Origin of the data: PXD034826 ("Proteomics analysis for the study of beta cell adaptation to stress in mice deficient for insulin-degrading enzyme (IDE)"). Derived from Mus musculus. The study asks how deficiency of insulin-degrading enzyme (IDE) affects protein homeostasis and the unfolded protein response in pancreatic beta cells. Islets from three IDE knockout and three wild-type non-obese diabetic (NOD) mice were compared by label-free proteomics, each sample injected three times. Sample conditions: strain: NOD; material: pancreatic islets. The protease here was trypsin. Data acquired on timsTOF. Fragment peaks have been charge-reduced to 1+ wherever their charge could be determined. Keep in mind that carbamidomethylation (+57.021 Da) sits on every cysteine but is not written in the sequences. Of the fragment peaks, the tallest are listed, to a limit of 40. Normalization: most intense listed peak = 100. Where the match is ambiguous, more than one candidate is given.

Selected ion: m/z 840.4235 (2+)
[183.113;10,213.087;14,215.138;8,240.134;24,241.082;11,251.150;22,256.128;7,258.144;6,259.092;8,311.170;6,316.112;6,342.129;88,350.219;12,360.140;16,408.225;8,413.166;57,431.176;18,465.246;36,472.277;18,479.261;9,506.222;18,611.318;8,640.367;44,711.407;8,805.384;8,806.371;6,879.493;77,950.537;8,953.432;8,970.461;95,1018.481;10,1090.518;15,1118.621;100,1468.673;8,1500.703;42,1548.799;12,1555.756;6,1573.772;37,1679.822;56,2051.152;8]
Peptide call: [+42.0106]-MSETAPAAPAAPAPVEK
Confidence in the match: highly likely
PTMs: acetylation on the N-terminus
Chemical formula: C73H118N18O25S
Error: +5.2 ppm
Intensity explained: 38%
Bonds covered: 6 of 16
Order not shown by the fragments: M1-A5, P6-A7, P9-A10, P12-A13, P14-K17
Ions assigned:
* 240.134 = APA internal
* 258.144 = y2-H2O
* 311.170 = APAA internal
* 408.225 = PAAPA internal
* 472.277 = y4
* 479.261 = PAAPAA internal
* 640.367 = y6
* 711.407 = y7
* 879.493 = y9
* 950.537 = y10
* 1118.621 = y12
* 1679.822 = parent